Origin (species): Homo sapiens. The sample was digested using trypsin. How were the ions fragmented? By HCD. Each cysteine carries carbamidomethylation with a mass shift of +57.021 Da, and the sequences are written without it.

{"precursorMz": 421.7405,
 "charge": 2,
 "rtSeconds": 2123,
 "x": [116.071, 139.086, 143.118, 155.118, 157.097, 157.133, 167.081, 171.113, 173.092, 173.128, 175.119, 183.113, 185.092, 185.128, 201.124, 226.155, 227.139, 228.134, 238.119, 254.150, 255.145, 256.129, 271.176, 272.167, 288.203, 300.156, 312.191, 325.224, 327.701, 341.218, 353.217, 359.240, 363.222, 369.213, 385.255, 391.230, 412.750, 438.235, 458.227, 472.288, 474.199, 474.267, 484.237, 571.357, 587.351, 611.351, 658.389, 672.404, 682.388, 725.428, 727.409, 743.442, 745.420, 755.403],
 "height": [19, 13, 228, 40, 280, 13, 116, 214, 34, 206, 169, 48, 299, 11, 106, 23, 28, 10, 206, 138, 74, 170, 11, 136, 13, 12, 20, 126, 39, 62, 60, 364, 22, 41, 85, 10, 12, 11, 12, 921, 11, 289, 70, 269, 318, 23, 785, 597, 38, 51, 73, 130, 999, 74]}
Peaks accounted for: 157.097 [a_2+], 157.133 [AL-CO internal], 167.081 [b_2-H2O+], 175.119 [y_1+], 185.092 [b_2+], 185.128 [AL internal], 228.134 [a_3+], 238.119 [b_3-H2O+], 256.129 [b_3+], 271.176 [y_2-NH3+], 288.203 [y_2+], 300.156 [ALD internal], 341.218 [a_4+], 359.240 [y_3+], 369.213 [b_4+], 474.267 [y_4+], 484.237 [b_5+], 587.351 [y_5+], 658.389 [y_6+], 727.409 [y_7-H2O+], 745.420 [y_7+]
Ranked matches:
1. PSALDAIR, 0.99
Modified residues: none
Elemental formula: C36H63N11O12
Calculated monoisotopic mass: 841.4658 Da
Backbone bonds with an ion: 7 of 7
Protein: Reticulon-1 (RTN1, Q16799)
Stretches of unproven order: none